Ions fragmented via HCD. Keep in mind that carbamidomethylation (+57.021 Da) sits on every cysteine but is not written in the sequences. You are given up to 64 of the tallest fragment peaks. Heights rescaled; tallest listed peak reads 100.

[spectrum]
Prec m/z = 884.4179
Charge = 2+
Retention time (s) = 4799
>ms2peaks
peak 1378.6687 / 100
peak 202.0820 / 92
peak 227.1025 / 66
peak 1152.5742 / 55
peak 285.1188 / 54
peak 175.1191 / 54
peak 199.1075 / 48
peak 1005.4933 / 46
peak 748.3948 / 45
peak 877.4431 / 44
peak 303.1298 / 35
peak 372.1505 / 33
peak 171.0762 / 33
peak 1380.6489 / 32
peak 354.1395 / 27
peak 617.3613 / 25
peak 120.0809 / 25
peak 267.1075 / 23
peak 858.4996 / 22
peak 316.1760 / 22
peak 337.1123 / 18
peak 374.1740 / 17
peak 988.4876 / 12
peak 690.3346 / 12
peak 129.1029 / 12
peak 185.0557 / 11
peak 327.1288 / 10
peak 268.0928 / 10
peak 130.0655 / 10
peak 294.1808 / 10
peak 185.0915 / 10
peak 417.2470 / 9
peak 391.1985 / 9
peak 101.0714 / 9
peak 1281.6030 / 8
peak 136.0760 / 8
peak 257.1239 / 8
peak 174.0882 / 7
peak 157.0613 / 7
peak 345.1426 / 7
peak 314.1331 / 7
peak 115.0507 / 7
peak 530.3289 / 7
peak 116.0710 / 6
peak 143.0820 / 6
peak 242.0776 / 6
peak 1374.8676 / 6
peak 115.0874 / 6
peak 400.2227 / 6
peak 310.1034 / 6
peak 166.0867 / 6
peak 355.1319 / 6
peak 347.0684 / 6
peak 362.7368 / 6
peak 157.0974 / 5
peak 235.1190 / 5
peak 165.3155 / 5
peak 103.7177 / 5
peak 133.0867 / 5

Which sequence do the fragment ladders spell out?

Converting the precursor at m/z 884.4179 (2+) to neutral mass gives 1766.821 Da.

y ions, from the C-terminus, starting at water plus a proton (19.018):
y1 175.1191: +156.1013 = R
y3 417.2470: +242.1279 = perhaps E + L/I, or K + N (order unknown)
y4 530.3289: +113.0819 = L/I
y5 617.3613: +87.0324 = S
y6 748.3948: +131.0335 = M
y7 877.4431: +129.0483 = E
y8 1005.4933: +128.0502 = Q
y9 1152.5742: +147.0809 = F
y10 1281.6030: +129.0288 = E
y11 1378.6687: +97.0657 = P
From the last y ion to the intact peptide (MH+): 389.16 = a stretch of undetermined residues

Beginning at a proton (1.007), read the b ions from the N-terminus:
b2 202.0820: +201.0747 = perhaps N + S (order unknown)
b3 303.1298: +101.0478 = T

From b 303.1298, y 1378.6687 and the neutral mass: 87.04 = S

The steps fix [201.0747]TSPEFQEMSL[242.1279]R, where a mass stands for residues that they leave open. Each L may be isoleucine.

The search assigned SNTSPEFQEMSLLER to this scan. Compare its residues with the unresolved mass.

201.0747 = SN (calculated 201.075)
242.1279 = LE (calculated 242.127)
The peptide's calculated mass is 1766.815 Da.

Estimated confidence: 0.99
Ions assigned: 101.07 (Imm-Q) | 120.08 (Imm-F) | 157.10 (int. SP-CO) | 174.09 (a_2) | 175.12 (y_1) | 185.06 (b_2-NH3) | 185.09 (int. SP) | 199.11 (int. PE-CO) | 202.08 (b_2) | 227.10 (int. PE) | 285.12 (b_3-H2O) | 303.13 (b_3) | 314.13 (int. SPE) | 372.15 (b_4-H2O) | 374.17 (int. PEF) | 400.22 (y_3-NH3) | 417.25 (y_3) | 530.33 (y_4) | 617.36 (y_5) | 748.39 (y_6) | 877.44 (y_7) | 988.49 (y_8-NH3) | 1005.49 (y_8) | 1152.57 (y_9) | 1281.60 (y_10) | 1378.67 (y_11)